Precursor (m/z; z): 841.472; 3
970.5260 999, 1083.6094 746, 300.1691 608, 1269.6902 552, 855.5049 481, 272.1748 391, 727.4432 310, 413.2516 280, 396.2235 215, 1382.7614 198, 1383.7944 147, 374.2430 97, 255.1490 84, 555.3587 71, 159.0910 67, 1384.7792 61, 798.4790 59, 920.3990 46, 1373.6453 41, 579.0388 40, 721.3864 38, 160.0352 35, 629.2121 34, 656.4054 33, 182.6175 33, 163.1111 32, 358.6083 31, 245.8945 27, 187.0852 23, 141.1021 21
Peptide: RPAATTSRWLLWLDGAATPVALR (high)
Modifications: none
Molecular formula: C115H184N34O30
Calculated mass: 2521.3918 Da
Intensity explained: 83%
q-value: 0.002
Protein: Protein crumbs homolog 2 (CRB2, Q5IJ48)
Protein positions: 965-987
Neutral mass: 2521.394 Da
Peak assignments:
imm W	159.0910
internal-WL-CO	272.1748
internal-WL	300.1691
internal-WLL	413.2516
y5	555.3587
y6	656.4054
y7	727.4432
y8	798.4790
y9	855.5049
y10	970.5260
y11	1083.6094
y12	1269.6902
y13	1382.7614

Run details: Species of origin: Homo sapiens. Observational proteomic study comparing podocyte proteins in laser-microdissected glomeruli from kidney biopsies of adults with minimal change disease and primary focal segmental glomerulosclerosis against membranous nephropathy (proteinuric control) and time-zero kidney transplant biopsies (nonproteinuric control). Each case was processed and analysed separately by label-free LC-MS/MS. Proteins were proteolysed with trypsin. The experiment used Q Exactive as its mass spectrometer.